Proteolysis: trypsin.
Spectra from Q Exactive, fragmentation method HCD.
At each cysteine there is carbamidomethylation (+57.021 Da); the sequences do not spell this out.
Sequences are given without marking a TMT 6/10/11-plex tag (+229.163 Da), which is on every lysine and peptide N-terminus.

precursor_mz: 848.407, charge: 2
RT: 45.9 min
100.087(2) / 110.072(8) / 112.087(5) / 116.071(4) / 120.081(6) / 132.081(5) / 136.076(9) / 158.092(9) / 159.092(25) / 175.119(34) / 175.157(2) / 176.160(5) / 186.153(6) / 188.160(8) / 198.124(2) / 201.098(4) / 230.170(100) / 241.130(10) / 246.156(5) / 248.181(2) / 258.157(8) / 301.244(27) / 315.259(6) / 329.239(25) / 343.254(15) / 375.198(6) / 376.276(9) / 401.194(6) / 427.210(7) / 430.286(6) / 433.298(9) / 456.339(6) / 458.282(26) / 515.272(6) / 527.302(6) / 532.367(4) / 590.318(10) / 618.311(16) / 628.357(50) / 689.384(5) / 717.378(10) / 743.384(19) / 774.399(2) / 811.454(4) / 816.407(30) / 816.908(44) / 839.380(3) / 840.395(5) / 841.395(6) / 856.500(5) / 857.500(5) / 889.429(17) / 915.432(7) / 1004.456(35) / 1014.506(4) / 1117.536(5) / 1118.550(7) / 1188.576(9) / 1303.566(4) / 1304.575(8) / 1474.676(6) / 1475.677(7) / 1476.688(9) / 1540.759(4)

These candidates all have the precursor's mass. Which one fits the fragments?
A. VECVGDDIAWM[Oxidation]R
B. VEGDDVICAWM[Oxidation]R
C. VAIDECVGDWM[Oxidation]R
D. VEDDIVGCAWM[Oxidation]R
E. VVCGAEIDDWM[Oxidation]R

Which one? A, VECVGDDIAWM[Oxidation]R.

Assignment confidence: 99%
Marked peaks: 112.087 [imm(R-NH3)]; 158.092 [y1-NH3]; 159.092 [imm(W)]; 175.119 [y1]; 230.170 [tag ion]; 258.157 [y2-CH4SO]; 301.244 [a1]; 329.239 [b1]; 430.286 [a2]; 458.282 [b2]; 515.272 [y4-CH4SO]; 590.318 [a3]; 618.311 [b3]; 628.357 [y5-CH4SO]; 689.384 [a4]; 717.378 [b4]; 743.384 [y6-CH4SO]; 774.399 [b5]; 816.407 [precursor-CH4SO++]; 816.908 [precursor-CH4SO++ 13C]; 889.429 [b6]; 915.432 [y8-CH4SO]; 1004.456 [b7]; 1014.506 [y9-CH4SO]; 1117.536 [b8]; 1188.576 [b9]; 1303.566 [y11-CH4SO]